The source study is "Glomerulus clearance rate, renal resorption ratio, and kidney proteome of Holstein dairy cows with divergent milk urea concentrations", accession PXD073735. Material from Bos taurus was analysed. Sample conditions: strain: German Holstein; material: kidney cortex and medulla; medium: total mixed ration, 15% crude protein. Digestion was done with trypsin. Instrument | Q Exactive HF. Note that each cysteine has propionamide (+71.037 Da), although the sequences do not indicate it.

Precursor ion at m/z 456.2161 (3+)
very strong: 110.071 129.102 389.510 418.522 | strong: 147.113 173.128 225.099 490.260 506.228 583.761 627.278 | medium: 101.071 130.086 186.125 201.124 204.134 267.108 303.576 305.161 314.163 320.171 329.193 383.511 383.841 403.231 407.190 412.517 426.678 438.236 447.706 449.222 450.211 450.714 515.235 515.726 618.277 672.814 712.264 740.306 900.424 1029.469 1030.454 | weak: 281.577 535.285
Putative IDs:
1) ISHESGEHSAQGK - confident
Elemental formula: C55H87N19O22; Precursor mass error: -0.6 ppm; Cleavages seen: 10 of 12; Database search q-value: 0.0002; From protein: Endomucin (EMCN, Q0VCS5); Taxon: Bos taurus; Peptide ends: one end was not made by the enzyme
What each peak is: 101.07 is imm. Q, 110.07 is imm. H, 129.10 is y1-18, 130.09 is y1-17, 147.11 is y1, 173.13 is a2, 186.13 is y2-18, 201.12 is b2, 204.13 is y2, 225.10 is int(SH), 267.11 is int(HE), 305.16 is y6-18^2, 314.16 is y6^2, 320.17 is b3-18, 389.51 is y11^3, 403.23 is y4, 407.19 is y8^2, 418.52 is y12^3, 449.22 is b4-18, 450.21 is precursor-18^3, 450.71 is y9^2, 490.26 is y5, 506.23 is y10-18^2, 515.24 is y10^2, 583.76 is y11^2, 618.28 is y12-18^2, 627.28 is y12^2, 740.31 is b7, 900.42 is y9, 1029.47 is y10